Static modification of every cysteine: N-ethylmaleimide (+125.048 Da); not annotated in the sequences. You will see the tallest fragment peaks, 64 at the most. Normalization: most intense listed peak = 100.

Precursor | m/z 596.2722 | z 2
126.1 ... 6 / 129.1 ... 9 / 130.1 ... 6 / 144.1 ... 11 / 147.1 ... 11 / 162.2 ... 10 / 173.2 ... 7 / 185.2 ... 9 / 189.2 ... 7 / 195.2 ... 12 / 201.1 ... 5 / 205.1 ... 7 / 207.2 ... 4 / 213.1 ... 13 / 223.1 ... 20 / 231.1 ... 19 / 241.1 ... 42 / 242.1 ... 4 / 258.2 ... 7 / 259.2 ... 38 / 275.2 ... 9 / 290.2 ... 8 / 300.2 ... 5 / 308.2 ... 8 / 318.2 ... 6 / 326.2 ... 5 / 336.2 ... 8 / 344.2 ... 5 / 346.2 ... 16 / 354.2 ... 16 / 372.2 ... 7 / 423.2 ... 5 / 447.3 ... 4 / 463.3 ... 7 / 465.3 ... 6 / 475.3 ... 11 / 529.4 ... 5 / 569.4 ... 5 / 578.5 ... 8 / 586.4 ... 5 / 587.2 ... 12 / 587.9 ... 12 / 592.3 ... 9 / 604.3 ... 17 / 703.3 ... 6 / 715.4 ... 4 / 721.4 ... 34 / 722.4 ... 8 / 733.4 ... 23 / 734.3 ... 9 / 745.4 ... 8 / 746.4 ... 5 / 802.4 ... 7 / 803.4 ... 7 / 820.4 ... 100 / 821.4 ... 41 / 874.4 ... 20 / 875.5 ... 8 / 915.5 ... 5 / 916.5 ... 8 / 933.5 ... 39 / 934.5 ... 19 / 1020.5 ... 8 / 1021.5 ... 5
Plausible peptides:
* (+42.01)-ESLSEEEAQK	85%
* another sequence or form	15%
Monoisotopic mass: 1190.5303 Da
Precursor neutral mass: 1190.530 Da
Peak annotations:
129.1  y1-H2O+
144.1  a1+
147.1  y1+
231.1  a2+
241.1  b2-H2O+
258.2  y2-NH3+
259.2  b2+
275.2  y2+
344.2  a3+
346.2  y3+
354.2  b3-H2O+
372.2  b3+
475.3  y4+
586.4  y5-H2O+
604.3  y5+
715.4  y6-H2O+
733.4  y6+
734.3  y6+ isotope
802.4  y7-H2O+
803.4  y7-NH3+
820.4  y7+
821.4  y7+ isotope
915.5  y8-H2O+
916.5  y8-NH3+
933.5  y8+
934.5  y8+ isotope
1020.5  y9+
1021.5  y9+ isotope

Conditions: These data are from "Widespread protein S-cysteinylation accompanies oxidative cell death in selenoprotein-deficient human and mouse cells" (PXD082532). The study covers Homo sapiens and Mus musculus. The sample: extract: in-gel tryptic digest. Proteolysis was carried out with trypsin. For these measurements the instrument was Orbitrap Fusion Lumos and fragmentation was done by HCD. Fragment tolerance: 0.5 m/z.